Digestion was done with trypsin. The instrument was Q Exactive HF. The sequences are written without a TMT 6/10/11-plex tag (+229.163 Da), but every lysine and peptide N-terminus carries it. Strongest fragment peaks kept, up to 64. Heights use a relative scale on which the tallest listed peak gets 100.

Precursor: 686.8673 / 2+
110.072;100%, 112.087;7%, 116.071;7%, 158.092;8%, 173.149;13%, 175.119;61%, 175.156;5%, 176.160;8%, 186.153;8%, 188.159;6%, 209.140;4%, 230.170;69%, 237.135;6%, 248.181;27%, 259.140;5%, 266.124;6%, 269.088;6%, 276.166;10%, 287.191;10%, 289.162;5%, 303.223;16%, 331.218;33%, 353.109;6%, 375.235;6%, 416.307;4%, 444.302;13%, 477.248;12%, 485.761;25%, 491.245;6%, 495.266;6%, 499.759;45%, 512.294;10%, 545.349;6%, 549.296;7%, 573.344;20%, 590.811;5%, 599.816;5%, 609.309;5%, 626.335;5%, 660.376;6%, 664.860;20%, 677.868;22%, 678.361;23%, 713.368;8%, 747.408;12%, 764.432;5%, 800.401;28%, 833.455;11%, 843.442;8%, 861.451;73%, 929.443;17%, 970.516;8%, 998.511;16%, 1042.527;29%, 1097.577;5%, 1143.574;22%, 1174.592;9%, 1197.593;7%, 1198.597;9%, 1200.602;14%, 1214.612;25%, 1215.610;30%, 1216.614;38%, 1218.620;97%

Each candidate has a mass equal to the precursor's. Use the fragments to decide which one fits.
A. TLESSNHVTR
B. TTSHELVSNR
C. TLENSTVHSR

Chosen: A (TLESSNHVTR).

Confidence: 0.99
Peaks accounted for:
ion	m/z
y1+	175.119
y2+	276.166
y3+	375.235
y4+	512.294
y5+	626.335
y6+	713.368
y7+	800.401
y8+	929.443
y9+	1042.527
b1+	331.218
b2+	444.302
b3+	573.344
b4+	660.376
b5+	747.408
b6+	861.451
b7+	998.511
b7++	499.759
b8+	1097.577
b8++	549.296
b9++	599.816
y1-NH3+	158.092
y2-NH3+	259.140
y4-NH3+	495.266
y5-NH3+	609.309
b6-H2O+	843.442
b7-NH3++	491.245
b9-H2O++	590.811
a1+	303.223
a2+	416.307
a3+	545.349
a6+	833.455
a7+	970.516
prec-H2O++	677.868
prec-NH3++	678.361
internal-HV-CO	209.140
internal-HV	237.135
imm H	110.072
imm R-NH3	112.087
whole tag	230.170